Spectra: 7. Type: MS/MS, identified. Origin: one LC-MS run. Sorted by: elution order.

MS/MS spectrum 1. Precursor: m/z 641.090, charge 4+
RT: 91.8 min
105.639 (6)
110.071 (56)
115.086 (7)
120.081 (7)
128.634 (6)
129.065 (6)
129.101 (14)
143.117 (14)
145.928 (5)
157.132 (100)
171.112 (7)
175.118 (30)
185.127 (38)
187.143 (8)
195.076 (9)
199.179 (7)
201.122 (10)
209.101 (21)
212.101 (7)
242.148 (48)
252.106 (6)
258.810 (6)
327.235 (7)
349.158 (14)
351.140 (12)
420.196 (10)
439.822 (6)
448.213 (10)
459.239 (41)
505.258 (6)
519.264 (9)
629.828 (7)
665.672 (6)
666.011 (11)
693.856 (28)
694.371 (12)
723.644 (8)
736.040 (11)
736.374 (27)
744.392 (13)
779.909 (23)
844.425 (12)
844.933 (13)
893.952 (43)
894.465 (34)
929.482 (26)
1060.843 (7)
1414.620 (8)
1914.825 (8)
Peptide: ALGLPNHAVEATGALLDALREGSER selected as M+1
Estimated confidence: 98%
Source protein: DAGKc domain-containing protein (SCO5241, Q9F3M0)
Annotation:
105.639 (6) [none]
110.071 (56) [immonium H]
115.086 (7) [none]
120.081 (7) [none]
128.634 (6) [none]
129.065 (6) [int GA]
129.101 (14) [none]
143.117 (14) [int LG-CO]
145.928 (5) [none]
157.132 (100) [a2]
171.112 (7) [int LG]
175.118 (30) [y1]
185.127 (38) [b2]
187.143 (8) [none]
195.076 (9) [none]
199.179 (7) [none]
201.122 (10) [none]
209.101 (21) [int HA]
212.101 (7) [int PN]
242.148 (48) [b3]
252.106 (6) [int NH]
258.810 (6) [none]
327.235 (7) [none]
349.158 (14) [int PNH]
351.140 (12) [none]
420.196 (10) [int PNHA]
439.822 (6) [none]
448.213 (10) [y4]
459.239 (41) [y8++]
505.258 (6) [none]
519.264 (9) [int PNHAV]
629.828 (7) [y11++]
665.672 (6) [y19+++]
666.011 (11) [y19+++ M+1]
693.856 (28) [y13++]
694.371 (12) [none]
723.644 (8) [none]
736.040 (11) [y21+++]
736.374 (27) [y21+++ M+1]
744.392 (13) [y14++]
779.909 (23) [y15++]
844.425 (12) [y16++]
844.933 (13) [y16++ M+1]
893.952 (43) [y17++]
894.465 (34) [none]
929.482 (26) [y18++]
1060.843 (7) [none]
1414.620 (8) [none]
1914.825 (8) [none]

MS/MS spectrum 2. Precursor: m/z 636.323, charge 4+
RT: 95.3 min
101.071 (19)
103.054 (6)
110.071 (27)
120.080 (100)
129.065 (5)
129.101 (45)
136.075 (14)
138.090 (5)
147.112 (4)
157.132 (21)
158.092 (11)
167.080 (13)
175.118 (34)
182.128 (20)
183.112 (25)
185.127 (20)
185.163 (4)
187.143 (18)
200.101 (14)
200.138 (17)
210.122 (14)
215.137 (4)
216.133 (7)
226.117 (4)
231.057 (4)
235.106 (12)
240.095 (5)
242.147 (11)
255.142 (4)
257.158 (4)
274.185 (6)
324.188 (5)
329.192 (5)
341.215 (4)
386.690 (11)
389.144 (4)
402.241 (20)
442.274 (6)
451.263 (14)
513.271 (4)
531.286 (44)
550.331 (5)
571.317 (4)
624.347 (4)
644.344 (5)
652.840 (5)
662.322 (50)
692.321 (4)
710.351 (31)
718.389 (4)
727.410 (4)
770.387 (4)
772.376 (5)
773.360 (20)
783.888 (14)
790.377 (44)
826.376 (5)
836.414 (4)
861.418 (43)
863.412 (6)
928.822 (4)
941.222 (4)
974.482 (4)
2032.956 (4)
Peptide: LASKKGQDFTLDDFLAQMEQVR selected as M+2
Estimated confidence: 99%
Source protein: Signal recognition particle protein (ffh, O69874)
Annotation:
101.071 (19) [immonium Q]
103.054 (6) [none]
110.071 (27) [none]
120.080 (100) [immonium F]
129.065 (5) [none]
129.101 (45) [none]
136.075 (14) [none]
138.090 (5) [none]
147.112 (4) [none]
157.132 (21) [a2]
158.092 (11) [y1-NH3]
167.080 (13) [none]
175.118 (34) [y1]
182.128 (20) [none]
183.112 (25) [none]
185.127 (20) [b2]
185.163 (4) [none]
187.143 (18) [int TL-CO]
200.101 (14) [int AQ]
200.138 (17) [none]
210.122 (14) [none]
215.137 (4) [int TL]
216.133 (7) [int SK]
226.117 (4) [none]
231.057 (4) [int DD]
235.106 (12) [none]
240.095 (5) [none]
242.147 (11) [none]
255.142 (4) [none]
257.158 (4) [y2-NH3]
274.185 (6) [y2]
324.188 (5) [none]
329.192 (5) [none]
341.215 (4) [none]
386.690 (11) [y6-H2O++]
389.144 (4) [int QME]
402.241 (20) [y3]
442.274 (6) [int KKGQ]
451.263 (14) [none]
513.271 (4) [y4-H2O]
531.286 (44) [y4]
550.331 (5) [none]
571.317 (4) [none]
624.347 (4) [none]
644.344 (5) [none]
652.840 (5) [b12++]
662.322 (50) [y5]
692.321 (4) [none]
710.351 (31) [b13++]
718.389 (4) [none]
727.410 (4) [none]
770.387 (4) [none]
772.376 (5) [y6-H2O]
773.360 (20) [y6-NH3]
783.888 (14) [b14++]
790.377 (44) [y6]
826.376 (5) [none]
836.414 (4) [none]
861.418 (43) [y7]
863.412 (6) [none]
928.822 (4) [none]
941.222 (4) [none]
974.482 (4) [none]
2032.956 (4) [none]

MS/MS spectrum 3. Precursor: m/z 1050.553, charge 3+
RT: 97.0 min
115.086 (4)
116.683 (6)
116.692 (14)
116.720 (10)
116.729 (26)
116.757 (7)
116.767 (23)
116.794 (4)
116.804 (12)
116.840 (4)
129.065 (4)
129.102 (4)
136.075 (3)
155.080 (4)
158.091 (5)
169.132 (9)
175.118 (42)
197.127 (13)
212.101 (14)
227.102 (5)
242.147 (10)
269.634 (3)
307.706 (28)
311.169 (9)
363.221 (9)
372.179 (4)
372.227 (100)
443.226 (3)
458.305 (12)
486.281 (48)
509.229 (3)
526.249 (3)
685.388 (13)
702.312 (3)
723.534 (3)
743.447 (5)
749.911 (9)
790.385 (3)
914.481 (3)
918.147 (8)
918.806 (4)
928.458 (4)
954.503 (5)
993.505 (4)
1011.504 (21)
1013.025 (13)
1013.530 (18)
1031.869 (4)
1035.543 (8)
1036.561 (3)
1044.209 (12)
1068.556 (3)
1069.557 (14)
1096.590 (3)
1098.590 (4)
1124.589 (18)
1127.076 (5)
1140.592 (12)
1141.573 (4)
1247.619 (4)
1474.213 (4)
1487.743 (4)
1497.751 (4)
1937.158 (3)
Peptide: LGPEEITRDIPNVSEEVLADLDERGIIR selected as M+1
Estimated confidence: 90%
Source protein: DNA-directed RNA polymerase subunit beta (rpoB, Q9L0L0)
Annotation:
115.086 (4) [none]
116.683 (6) [none]
116.692 (14) [none]
116.720 (10) [none]
116.729 (26) [none]
116.757 (7) [none]
116.767 (23) [none]
116.794 (4) [none]
116.804 (12) [none]
116.840 (4) [none]
129.065 (4) [none]
129.102 (4) [none]
136.075 (3) [none]
155.080 (4) [int GP]
158.091 (5) [y1-NH3]
169.132 (9) [none]
175.118 (42) [y1]
197.127 (13) [none]
212.101 (14) [int PN]
227.102 (5) [int PE]
242.147 (10) [none]
269.634 (3) [none]
307.706 (28) [y5++]
311.169 (9) [int PNV]
363.221 (9) [y6-H2O++]
372.179 (4) [none]
372.227 (100) [y6++]
443.226 (3) [none]
458.305 (12) [y4]
486.281 (48) [y8++]
509.229 (3) [none]
526.249 (3) [b5]
685.388 (13) [y12++]
702.312 (3) [none]
723.534 (3) [none]
743.447 (5) [y6]
749.911 (9) [y13++]
790.385 (3) [none]
914.481 (3) [none]
918.147 (8) [none]
918.806 (4) [none]
928.458 (4) [none]
954.503 (5) [none]
993.505 (4) [y26+++]
1011.504 (21) [b9]
1013.025 (13) [y18++]
1013.530 (18) [y18++ M+1]
1031.869 (4) [none]
1035.543 (8) [none]
1036.561 (3) [none]
1044.209 (12) [prec-H2O+++]
1068.556 (3) [none]
1069.557 (14) [none]
1096.590 (3) [a10]
1098.590 (4) [none]
1124.589 (18) [b10]
1127.076 (5) [y20++]
1140.592 (12) [y10-NH3]
1141.573 (4) [none]
1247.619 (4) [none]
1474.213 (4) [none]
1487.743 (4) [none]
1497.751 (4) [none]
1937.158 (3) [none]

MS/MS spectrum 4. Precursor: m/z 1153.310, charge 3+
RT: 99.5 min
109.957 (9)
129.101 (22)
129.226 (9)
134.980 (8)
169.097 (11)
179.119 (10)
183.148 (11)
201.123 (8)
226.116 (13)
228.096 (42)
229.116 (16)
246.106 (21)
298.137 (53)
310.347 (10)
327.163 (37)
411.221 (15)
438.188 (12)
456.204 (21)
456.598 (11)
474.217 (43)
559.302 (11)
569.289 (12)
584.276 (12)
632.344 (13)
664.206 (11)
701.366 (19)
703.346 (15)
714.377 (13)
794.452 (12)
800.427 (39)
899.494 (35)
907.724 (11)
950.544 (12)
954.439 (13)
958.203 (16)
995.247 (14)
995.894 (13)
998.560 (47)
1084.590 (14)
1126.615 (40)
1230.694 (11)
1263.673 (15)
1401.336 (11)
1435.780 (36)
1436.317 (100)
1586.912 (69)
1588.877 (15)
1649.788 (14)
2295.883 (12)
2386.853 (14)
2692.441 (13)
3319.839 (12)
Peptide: TGSVELPAEIFGVEKISIPLIHQVVVAQNAAAR selected as M+1
Estimated confidence: 90%
Source protein: Large ribosomal subunit protein uL4 (rplD, Q9L0D9)
Annotation:
109.957 (9) [none]
129.101 (22) [none]
129.226 (9) [none]
134.980 (8) [none]
169.097 (11) [int PA]
179.119 (10) [none]
183.148 (11) [none]
201.123 (8) [int IS]
226.116 (13) [none]
228.096 (42) [b3-H2O]
229.116 (16) [int VE]
246.106 (21) [b3]
298.137 (53) [int PAE]
310.347 (10) [none]
327.163 (37) [b4-H2O]
411.221 (15) [int ELPA]
438.188 (12) [none]
456.204 (21) [b5-H2O]
456.598 (11) [none]
474.217 (43) [b5]
559.302 (11) [none]
569.289 (12) [b6-H2O]
584.276 (12) [none]
632.344 (13) [y12++]
664.206 (11) [none]
701.366 (19) [y7]
703.346 (15) [none]
714.377 (13) [none]
794.452 (12) [none]
800.427 (39) [y8]
899.494 (35) [y9]
907.724 (11) [none]
950.544 (12) [y18++]
954.439 (13) [none]
958.203 (16) [none]
995.247 (14) [none]
995.894 (13) [none]
998.560 (47) [y10]
1084.590 (14) [none]
1126.615 (40) [y11]
1230.694 (11) [y23++]
1263.673 (15) [y12]
1401.336 (11) [none]
1435.780 (36) [y27++]
1436.317 (100) [none]
1586.912 (69) [y15]
1588.877 (15) [none]
1649.788 (14) [none]
2295.883 (12) [none]
2386.853 (14) [none]
2692.441 (13) [none]
3319.839 (12) [none]

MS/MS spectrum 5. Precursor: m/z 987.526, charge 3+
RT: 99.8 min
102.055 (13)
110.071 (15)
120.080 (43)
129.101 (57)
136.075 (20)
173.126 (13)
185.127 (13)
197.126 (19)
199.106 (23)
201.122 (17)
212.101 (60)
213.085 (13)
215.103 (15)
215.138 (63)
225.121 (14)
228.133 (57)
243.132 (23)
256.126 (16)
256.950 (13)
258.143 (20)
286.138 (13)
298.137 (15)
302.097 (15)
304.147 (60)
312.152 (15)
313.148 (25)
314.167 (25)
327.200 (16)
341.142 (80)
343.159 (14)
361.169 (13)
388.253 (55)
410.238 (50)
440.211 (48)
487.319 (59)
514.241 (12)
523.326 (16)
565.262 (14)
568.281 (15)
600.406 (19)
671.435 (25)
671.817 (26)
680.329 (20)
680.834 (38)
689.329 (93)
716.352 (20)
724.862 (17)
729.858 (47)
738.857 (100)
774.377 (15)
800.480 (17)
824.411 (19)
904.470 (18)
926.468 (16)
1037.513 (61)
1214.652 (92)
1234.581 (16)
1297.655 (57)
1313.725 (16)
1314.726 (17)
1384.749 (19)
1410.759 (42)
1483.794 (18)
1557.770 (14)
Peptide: ELSIKHDVDPNEVVAVGDEIEALVLQK selected as M+1
Estimated confidence: 90%
Source protein: Small ribosomal subunit protein bS1 (rpsA, Q9S2K5)
Annotation:
102.055 (13) [a1]
110.071 (15) [immonium H]
120.080 (43) [none]
129.101 (57) [y1-H2O]
136.075 (20) [none]
173.126 (13) [int LS-CO]
185.127 (13) [int AL]
197.126 (19) [none]
199.106 (23) [none]
201.122 (17) [int LS]
212.101 (60) [int PN]
213.085 (13) [int DP]
215.103 (15) [int DV]
215.138 (63) [a2]
225.121 (14) [b2-H2O]
228.133 (57) [int AVG]
243.132 (23) [b2]
256.126 (16) [none]
256.950 (13) [none]
258.143 (20) [y2-NH3]
286.138 (13) [none]
298.137 (15) [none]
302.097 (15) [int GDE]
304.147 (60) [none]
312.152 (15) [b3-H2O]
313.148 (25) [none]
314.167 (25) [int IEA]
327.200 (16) [int VAVG]
341.142 (80) [int PNE]
343.159 (14) [int NEV]
361.169 (13) [none]
388.253 (55) [y3]
410.238 (50) [none]
440.211 (48) [int PNEV]
487.319 (59) [y4]
514.241 (12) [none]
523.326 (16) [none]
565.262 (14) [none]
568.281 (15) [none]
600.406 (19) [y5]
671.435 (25) [y6]
671.817 (26) [none]
680.329 (20) [b12-H2O++]
680.834 (38) [b12-H2O++ M+1]
689.329 (93) [b12++]
716.352 (20) [none]
724.862 (17) [none]
729.858 (47) [b13-H2O++]
738.857 (100) [b13++]
774.377 (15) [none]
800.480 (17) [y7]
824.411 (19) [none]
904.470 (18) [b8-H2O]
926.468 (16) [none]
1037.513 (61) [b9]
1214.652 (92) [y11]
1234.581 (16) [none]
1297.655 (57) [none]
1313.725 (16) [y12]
1314.726 (17) [y12 M+1]
1384.749 (19) [y13]
1410.759 (42) [none]
1483.794 (18) [y14]
1557.770 (14) [b14-H2O]

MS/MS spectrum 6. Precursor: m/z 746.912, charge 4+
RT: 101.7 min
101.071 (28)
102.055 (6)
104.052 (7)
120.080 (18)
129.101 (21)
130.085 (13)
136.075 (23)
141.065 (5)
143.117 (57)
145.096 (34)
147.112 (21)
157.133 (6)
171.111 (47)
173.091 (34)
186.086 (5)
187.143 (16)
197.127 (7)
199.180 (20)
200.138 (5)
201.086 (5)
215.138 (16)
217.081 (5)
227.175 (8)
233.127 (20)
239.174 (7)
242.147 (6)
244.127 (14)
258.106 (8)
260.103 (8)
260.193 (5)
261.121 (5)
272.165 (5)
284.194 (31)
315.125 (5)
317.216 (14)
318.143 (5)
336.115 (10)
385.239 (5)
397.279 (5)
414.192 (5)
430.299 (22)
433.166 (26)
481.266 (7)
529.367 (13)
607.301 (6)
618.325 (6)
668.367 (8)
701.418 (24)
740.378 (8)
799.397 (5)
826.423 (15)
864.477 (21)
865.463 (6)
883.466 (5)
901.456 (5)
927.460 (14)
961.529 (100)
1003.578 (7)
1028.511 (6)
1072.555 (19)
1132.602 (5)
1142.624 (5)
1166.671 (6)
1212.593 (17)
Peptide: AVILTPTRELAMQVADALQPYGDVLGLK selected as M+2
Estimated confidence: 90%
Source protein: ATP-dependent RNA helicase (SCO4096, Q9RKJ0)
Annotation:
101.071 (28) [immonium Q]
102.055 (6) [immonium E]
104.052 (7) [immonium M]
120.080 (18) [none]
129.101 (21) [y1-H2O]
130.085 (13) [y1-NH3]
136.075 (23) [immonium Y]
141.065 (5) [none]
143.117 (57) [a2]
145.096 (34) [none]
147.112 (21) [y1]
157.133 (6) [none]
171.111 (47) [b2]
173.091 (34) [none]
186.086 (5) [none]
187.143 (16) [int LT-CO]
197.127 (7) [int LT-H2O]
199.180 (20) [int IL-CO]
200.138 (5) [none]
201.086 (5) [none]
215.138 (16) [int LT]
217.081 (5) [none]
227.175 (8) [int IL]
233.127 (20) [int PY-CO]
239.174 (7) [none]
242.147 (6) [int LQ]
244.127 (14) [none]
258.106 (8) [int ADA]
260.103 (8) [int MQ]
260.193 (5) [y2]
261.121 (5) [int PY]
272.165 (5) [none]
284.194 (31) [b3]
315.125 (5) [none]
317.216 (14) [y3]
318.143 (5) [int PYG]
336.115 (10) [int YGD]
385.239 (5) [none]
397.279 (5) [b4]
414.192 (5) [int QVAD]
430.299 (22) [y4]
433.166 (26) [int PYGD]
481.266 (7) [y9++]
529.367 (13) [y5]
607.301 (6) [none]
618.325 (6) [none]
668.367 (8) [int PTRELA]
701.418 (24) [y7]
740.378 (8) [none]
799.397 (5) [none]
826.423 (15) [none]
864.477 (21) [y8]
865.463 (6) [none]
883.466 (5) [none]
901.456 (5) [none]
927.460 (14) [none]
961.529 (100) [y9]
1003.578 (7) [none]
1028.511 (6) [none]
1072.555 (19) [y10-NH3]
1132.602 (5) [b21-H2O++]
1142.624 (5) [none]
1166.671 (6) [none]
1212.593 (17) [none]

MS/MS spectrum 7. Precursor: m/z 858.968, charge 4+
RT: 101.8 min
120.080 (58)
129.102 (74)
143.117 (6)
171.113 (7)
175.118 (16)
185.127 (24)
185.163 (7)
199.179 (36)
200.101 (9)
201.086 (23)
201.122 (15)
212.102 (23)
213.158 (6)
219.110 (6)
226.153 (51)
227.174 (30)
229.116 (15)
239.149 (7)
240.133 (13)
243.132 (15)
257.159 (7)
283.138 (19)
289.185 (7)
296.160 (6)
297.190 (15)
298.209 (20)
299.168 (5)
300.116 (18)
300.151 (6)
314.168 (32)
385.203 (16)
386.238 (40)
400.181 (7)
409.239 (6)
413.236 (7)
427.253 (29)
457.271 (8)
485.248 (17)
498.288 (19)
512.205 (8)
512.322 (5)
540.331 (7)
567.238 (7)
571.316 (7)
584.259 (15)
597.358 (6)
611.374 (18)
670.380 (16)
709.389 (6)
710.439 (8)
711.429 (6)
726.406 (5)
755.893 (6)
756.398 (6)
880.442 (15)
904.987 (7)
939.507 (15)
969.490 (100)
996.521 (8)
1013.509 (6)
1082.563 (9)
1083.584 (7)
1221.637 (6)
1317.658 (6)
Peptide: ILAELAVNDPNAFAALVEVAQKALPSDVNAPKAA selected as M+2
Estimated confidence: 85%
Source protein: Large ribosomal subunit protein bL20 (rplT, O88058)
Annotation:
120.080 (58) [immonium F]
129.102 (74) [none]
143.117 (6) [int AV-CO]
171.113 (7) [int AV]
175.118 (16) [none]
185.127 (24) [int LA]
185.163 (7) [int LV-CO]
199.179 (36) [a2]
200.101 (9) [int AQ]
201.086 (23) [int AE]
201.122 (15) [int VE-CO]
212.102 (23) [int PN]
213.158 (6) [int LV]
219.110 (6) [int AF]
226.153 (51) [int PK]
227.174 (30) [b2]
229.116 (15) [int VE]
239.149 (7) [none]
240.133 (13) [none]
243.132 (15) [int EL]
257.159 (7) [int QK]
283.138 (19) [int PNA]
289.185 (7) [y3]
296.160 (6) [int LAE-H2O]
297.190 (15) [int APK]
298.209 (20) [b3]
299.168 (5) [int VAQ]
300.116 (18) [int PSD]
300.151 (6) [int EVA]
314.168 (32) [int LAE]
385.203 (16) [int AELA]
386.238 (40) [y4]
400.181 (7) [int AVND]
409.239 (6) [b4-H2O]
413.236 (7) [int ELAV]
427.253 (29) [b4]
457.271 (8) [y5]
485.248 (17) [y10++]
498.288 (19) [none]
512.205 (8) [none]
512.322 (5) [none]
540.331 (7) [b5]
567.238 (7) [none]
571.316 (7) [y6]
584.259 (15) [int PSDVNA]
597.358 (6) [none]
611.374 (18) [b6]
670.380 (16) [y7]
709.389 (6) [none]
710.439 (8) [b7]
711.429 (6) [none]
726.406 (5) [none]
755.893 (6) [none]
756.398 (6) [none]
880.442 (15) [none]
904.987 (7) [none]
939.507 (15) [b9]
969.490 (100) [y10]
996.521 (8) [none]
1013.509 (6) [none]
1082.563 (9) [y11]
1083.584 (7) [none]
1221.637 (6) [b12]
1317.658 (6) [none]

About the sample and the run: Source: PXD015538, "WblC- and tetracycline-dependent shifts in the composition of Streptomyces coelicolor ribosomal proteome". Species: Streptomyces coelicolor A3(2). Sample details: strain: A3(2); material: 70S ribosome fraction; genotype: wild type; treatment: untreated. The digestion used trypsin. Instrument and fragmentation method: Q Exactive, HCD.